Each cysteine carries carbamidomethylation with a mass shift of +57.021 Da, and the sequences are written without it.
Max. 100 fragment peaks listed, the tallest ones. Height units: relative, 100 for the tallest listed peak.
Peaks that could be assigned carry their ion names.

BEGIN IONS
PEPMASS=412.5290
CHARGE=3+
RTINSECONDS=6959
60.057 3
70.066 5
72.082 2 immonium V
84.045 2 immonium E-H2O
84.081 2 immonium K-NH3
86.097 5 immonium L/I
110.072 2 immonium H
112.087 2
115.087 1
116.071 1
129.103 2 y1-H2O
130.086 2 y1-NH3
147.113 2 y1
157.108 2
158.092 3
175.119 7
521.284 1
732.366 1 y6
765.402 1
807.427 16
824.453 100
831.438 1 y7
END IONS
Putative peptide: M[+15.9949]QEVHDYGIK [0.90]
Modifications: oxidation on M1 | Elemental formula: C53H82N14O18S | Calculated mass: 1234.5652 Da | Precursor mass error: -0.0 ppm | Matched intensity: 13% | Bond coverage: 3 of 9 | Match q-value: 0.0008 | Precursor neutral mass: 1234.565 Da | Residues the ladder does not order: M1-E3, H5-I9

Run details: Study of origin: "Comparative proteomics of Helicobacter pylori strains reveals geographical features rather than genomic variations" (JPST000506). Sample conditions: organism: Helicobacter pylori. Cleaved with trypsin.